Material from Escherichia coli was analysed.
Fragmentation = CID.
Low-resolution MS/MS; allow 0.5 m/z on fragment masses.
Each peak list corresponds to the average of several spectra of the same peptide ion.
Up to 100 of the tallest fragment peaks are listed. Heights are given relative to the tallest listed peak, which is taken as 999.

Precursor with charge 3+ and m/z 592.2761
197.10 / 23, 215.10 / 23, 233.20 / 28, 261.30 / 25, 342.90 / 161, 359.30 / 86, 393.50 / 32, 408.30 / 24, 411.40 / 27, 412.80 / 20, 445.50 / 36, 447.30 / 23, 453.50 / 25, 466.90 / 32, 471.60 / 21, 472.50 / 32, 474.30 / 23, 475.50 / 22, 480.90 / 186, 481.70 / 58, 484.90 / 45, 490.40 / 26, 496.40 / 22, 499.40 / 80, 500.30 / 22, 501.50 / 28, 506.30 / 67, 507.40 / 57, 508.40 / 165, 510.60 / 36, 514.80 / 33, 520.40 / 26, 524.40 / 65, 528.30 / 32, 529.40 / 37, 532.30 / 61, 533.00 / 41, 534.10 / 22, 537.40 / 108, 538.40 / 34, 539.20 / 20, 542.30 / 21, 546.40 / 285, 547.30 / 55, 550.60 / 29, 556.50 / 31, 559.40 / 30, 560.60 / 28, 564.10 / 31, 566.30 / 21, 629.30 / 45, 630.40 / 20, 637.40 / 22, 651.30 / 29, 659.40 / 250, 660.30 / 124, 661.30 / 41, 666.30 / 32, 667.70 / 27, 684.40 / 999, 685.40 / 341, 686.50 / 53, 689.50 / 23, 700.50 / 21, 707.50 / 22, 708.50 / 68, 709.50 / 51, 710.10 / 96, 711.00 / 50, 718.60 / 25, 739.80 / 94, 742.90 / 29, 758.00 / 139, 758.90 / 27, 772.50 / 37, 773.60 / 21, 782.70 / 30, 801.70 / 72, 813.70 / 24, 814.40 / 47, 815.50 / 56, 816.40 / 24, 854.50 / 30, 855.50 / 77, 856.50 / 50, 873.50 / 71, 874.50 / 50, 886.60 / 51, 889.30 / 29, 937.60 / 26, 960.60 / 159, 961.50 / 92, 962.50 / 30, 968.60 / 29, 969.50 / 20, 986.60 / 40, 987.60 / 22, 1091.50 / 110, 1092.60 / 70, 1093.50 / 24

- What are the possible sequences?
  FIGHTM[Oxidation]ADAMPLDPDK [high]

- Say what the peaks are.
  b_2 = 261.30 | y_6^2 = 342.90 | y_3 = 359.30 | y_4 = 474.30 | b_9^2 = 480.90 | b_10^2 = 546.40 | y_6 = 684.40 | y_6 iso1 = 685.40 | y_7 = 815.50 | y_7 iso1 = 816.40 | y_8 = 886.60 | b_9 = 960.60 | b_9 iso1 = 961.50 | b_10 = 1091.50 | b_10 iso1 = 1092.60

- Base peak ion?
  The ion at m/z 684.40 is y_6, corresponding to the last 6 residues (PLDPDK), charge 1+.

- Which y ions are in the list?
  y3, y4, y6, y7 and y8.

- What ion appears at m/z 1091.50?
  Peak at m/z 1091.50, assigned b_10: the first 10 residues (FIGHTMADAM), charge 1+.